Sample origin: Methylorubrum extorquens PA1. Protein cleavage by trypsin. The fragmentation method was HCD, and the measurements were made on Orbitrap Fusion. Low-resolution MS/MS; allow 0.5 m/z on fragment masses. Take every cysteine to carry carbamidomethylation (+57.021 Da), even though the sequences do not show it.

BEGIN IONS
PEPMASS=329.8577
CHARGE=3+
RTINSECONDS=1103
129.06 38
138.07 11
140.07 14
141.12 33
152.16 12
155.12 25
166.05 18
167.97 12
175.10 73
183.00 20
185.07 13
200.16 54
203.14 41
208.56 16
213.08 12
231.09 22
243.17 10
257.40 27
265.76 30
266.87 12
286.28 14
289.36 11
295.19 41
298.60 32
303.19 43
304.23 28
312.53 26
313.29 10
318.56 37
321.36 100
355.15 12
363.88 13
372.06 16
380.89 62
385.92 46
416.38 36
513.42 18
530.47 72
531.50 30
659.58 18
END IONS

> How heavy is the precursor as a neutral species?
(m/z − 1.00728) × 3 = 986.551 Da.

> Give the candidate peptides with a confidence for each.
NLTENLKR (0.99)

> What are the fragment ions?
152.16: y2^2 | 175.10: y1 | 200.16: a2 | 265.76: y4^2 | 303.19: y2 | 380.89: y6^2 | 416.38: y3 | 530.47: y4 | 531.50: y4 13C | 659.58: y5

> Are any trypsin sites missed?
The number of missed sites is 1: after K7.

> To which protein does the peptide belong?
ATP-dependent Clp protease ATP-binding subunit ClpA (clpA, A0A1S1P5W2), residues 465 to 472.

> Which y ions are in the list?
y1, y2, y3, y4, y5 and y6.